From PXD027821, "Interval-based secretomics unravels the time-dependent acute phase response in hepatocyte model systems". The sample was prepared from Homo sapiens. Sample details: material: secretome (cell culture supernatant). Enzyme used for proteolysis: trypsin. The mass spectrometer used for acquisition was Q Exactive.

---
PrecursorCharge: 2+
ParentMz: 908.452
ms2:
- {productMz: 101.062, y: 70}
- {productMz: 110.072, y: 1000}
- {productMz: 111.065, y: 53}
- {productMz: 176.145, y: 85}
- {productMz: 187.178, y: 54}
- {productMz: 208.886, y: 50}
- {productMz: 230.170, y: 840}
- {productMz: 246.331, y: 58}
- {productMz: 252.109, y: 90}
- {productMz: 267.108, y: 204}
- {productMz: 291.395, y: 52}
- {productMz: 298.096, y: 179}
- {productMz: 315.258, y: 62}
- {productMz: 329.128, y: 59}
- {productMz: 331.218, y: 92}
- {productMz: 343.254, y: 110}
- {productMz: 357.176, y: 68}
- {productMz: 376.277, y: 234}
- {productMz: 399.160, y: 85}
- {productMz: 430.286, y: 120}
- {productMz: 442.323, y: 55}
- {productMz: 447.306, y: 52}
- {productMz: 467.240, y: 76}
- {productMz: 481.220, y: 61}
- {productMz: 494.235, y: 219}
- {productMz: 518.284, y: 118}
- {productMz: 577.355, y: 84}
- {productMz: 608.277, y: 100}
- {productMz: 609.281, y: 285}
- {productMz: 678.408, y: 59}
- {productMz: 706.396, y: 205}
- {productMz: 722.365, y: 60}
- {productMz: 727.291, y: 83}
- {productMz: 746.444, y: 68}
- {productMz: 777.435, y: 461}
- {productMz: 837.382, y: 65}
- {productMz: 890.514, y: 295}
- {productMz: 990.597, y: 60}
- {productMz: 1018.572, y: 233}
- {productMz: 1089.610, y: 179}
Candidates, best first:
1. [TMT6plex]-TVFEALQAPAC[Carbamidomethyl]HEN | 0.99
Cleavages seen: 9 of 13; Observed mass: 1814.889 Da; Order not shown by the fragments: P9-C11, H12-N14
Fragment matches: 110.072 = Imm-H; 230.170 = tag ion; 267.108 = internal HE; 298.096 = internal C[Carbamidomethyl]H; 329.128 = internal PAC[Carbamidomethyl]; 331.218 = b1; 399.160 = y3; 430.286 = b2; 577.355 = b3; 706.396 = b4; 727.291 = y6; 777.435 = b5; 890.514 = b6; 1018.572 = b7; 1089.610 = b8